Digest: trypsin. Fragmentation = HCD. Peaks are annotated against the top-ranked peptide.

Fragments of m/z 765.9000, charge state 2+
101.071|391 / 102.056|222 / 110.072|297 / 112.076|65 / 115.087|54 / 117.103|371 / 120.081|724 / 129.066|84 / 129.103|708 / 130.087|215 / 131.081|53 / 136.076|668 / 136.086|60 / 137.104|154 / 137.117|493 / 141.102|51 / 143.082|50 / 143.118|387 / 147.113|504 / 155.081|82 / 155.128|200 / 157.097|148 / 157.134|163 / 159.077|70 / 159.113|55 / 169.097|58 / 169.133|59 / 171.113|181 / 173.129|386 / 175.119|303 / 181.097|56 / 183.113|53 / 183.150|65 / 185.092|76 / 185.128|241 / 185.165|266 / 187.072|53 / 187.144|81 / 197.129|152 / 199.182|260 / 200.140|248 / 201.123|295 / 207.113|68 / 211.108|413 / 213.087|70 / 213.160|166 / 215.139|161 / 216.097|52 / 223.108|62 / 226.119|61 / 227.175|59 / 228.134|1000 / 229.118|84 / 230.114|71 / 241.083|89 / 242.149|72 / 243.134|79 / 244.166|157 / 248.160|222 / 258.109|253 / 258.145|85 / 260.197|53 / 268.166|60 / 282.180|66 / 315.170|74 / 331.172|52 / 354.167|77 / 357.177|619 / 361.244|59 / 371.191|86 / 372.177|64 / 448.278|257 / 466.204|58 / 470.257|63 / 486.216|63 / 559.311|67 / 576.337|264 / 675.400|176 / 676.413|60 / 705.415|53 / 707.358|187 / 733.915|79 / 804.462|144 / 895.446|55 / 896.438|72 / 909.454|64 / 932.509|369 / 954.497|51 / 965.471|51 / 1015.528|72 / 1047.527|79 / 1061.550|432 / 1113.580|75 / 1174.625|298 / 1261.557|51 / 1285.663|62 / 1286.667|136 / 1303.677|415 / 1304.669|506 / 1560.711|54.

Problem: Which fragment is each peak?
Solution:
147.113	y1 +K
248.160	y2 +T
361.244	y3 +L
448.278	y4 +S
576.337	y5 +Q
675.400	y6 +V
932.509	y8 +EQ
1061.550	y9 +E
1174.625	y10 +L
1303.677	y11 +Q(deam)
228.134	b2 +VQ
357.177	b3 +Q(deam)
470.257	b4 +L
129.103	y1-H2O
130.087	y1-NH3
559.311	y5-NH3
1285.663	y11-H2O
1286.667	y11-NH3
707.358	y12-H2O^2
211.108	b2-NH3
200.140	a2
354.167	Q(deam)LE-H2O internal
371.191	QQ(deam)L internal
372.177	Q(deam)LE internal
486.216	EEQV internal
101.071	imm Q
102.056	imm E

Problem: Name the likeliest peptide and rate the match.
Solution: VQQ(deam)LEEQVQSLTK (0.90)